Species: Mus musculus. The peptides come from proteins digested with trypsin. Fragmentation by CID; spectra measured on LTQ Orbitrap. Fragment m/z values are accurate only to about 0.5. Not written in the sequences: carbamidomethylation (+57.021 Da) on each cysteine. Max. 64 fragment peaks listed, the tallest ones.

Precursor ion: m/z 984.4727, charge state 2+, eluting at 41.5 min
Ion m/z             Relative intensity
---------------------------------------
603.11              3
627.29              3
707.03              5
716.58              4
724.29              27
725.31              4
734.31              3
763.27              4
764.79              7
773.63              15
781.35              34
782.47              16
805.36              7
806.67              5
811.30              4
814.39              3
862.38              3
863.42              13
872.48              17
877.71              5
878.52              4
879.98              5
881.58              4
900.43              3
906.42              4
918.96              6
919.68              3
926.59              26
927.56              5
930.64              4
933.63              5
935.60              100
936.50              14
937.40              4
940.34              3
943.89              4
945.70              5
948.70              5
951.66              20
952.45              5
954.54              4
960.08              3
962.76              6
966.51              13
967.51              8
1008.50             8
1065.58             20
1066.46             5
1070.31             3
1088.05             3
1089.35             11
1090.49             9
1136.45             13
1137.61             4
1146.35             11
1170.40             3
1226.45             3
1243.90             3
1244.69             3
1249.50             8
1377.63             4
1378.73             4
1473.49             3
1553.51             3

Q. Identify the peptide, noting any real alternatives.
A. GS[Phospho]PTPAGALAGGAVGPPGGPGSR (0.95); GSPT[Phospho]PAGALAGGAVGPPGGPGSR (0.05)
The peaks do not settle the modification site.

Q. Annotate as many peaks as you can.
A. y7+ (627.29); y8+ (724.29); y8+ isotope (725.31); b9-H3PO4+ (734.31); y9-H2O+ (763.27); y19++ (773.63); y9+ (781.35); y9+ isotope (782.47); b10-H3PO4+ (805.36); b9-H2O+ (814.39); y10-NH3+ or y21-H2O++ (863.42); y21++ (872.48); precursor-H3PO4++ (935.60); y11+ (951.66); y12+ (1008.50); y13+ (1065.58); y13+ isotope (1066.46); b13-H2O+ (1070.31); b14-H3PO4+ (1089.35); b14-H3PO4+ isotope (1090.49); y14+ (1136.45); y14+ isotope (1137.61); b15-H3PO4+ (1146.35); b15-H2O+ (1226.45); y15+ (1249.50); y17+ (1377.63); y17+ isotope (1378.73)